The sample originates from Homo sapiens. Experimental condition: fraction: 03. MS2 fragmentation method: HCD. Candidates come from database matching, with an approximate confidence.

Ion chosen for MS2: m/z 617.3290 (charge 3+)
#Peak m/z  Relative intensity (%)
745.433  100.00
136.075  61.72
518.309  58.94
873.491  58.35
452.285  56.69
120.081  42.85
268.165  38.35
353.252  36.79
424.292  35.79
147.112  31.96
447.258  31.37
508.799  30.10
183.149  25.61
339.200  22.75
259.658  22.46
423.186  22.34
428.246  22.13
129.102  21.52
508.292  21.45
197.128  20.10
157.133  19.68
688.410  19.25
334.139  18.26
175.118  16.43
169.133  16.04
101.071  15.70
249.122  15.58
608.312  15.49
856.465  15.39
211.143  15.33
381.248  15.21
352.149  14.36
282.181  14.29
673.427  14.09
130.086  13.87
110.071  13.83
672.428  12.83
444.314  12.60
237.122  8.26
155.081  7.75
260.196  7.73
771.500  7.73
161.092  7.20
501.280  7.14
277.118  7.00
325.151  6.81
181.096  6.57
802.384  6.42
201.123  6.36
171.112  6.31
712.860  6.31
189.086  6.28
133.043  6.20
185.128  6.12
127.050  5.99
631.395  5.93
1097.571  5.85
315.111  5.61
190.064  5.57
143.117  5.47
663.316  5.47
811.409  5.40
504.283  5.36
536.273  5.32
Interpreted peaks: immonium Q at 101.071; immonium F at 120.081; immonium Y at 136.075; a2 at 161.092; y1 at 175.118; b2 at 189.086; y4^2 at 259.658; internal GLP at 268.165; b3-18 at 334.139; b3 at 352.149; b4 at 423.186; y4-17 at 501.280; y4 at 518.309; b5 at 536.273; y5 at 631.395; y6 at 688.410; y7 at 745.433; y8-17 at 856.465; y8 at 873.491
Putative peptide: TSYAISGPTVQGGLPVFR, probability 99%
Modifications: none
Mass error: -4.4 ppm
Explained intensity: 44%
Bonds covered: 10 of 17
Precursor neutral mass: 1848.965 Da